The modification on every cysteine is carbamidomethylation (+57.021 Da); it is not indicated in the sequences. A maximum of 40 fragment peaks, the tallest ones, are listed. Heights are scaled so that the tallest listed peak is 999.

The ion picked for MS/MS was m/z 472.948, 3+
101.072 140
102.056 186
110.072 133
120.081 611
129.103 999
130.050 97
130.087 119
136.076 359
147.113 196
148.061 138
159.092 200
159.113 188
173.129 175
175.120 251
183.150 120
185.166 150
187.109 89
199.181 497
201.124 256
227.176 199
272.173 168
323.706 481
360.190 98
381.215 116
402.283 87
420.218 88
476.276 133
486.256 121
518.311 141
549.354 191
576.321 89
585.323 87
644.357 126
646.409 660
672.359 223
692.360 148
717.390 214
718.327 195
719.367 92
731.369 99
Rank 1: SVKVEEVPFVRK
Conf.: 0.99
Share of listed intensity explained: 48%
Protein match: Gelsolin-like domain-containing protein (NEMVEDRAFT_v1g177729, A7RGU9)
Protein's organism: Nematostella vectensis
Measured neutral mass: 1415.822 Da
Residues the ladder does not order: S1-V2, K3-E6, V10-R11
Matched peaks: 102.056 immonium E, 120.081 immonium F, 129.103 y1-H2O, 130.087 y1-NH3, 147.113 y1, 159.113 a2, 187.109 b2, 323.706 y5^2+, 402.283 y3, 486.256 internal KVEE, 549.354 y4, 646.409 y5, 672.359 b6

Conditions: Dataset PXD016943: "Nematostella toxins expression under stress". The sample was prepared from Nematostella vectensis. Recorded for this sample: material: whole polyps (3 females pooled); strain: North Carolina population; treatment: control (20 °C, normal conditions). Digestion enzyme: trypsin. Data were collected with HCD fragmentation on Q Exactive.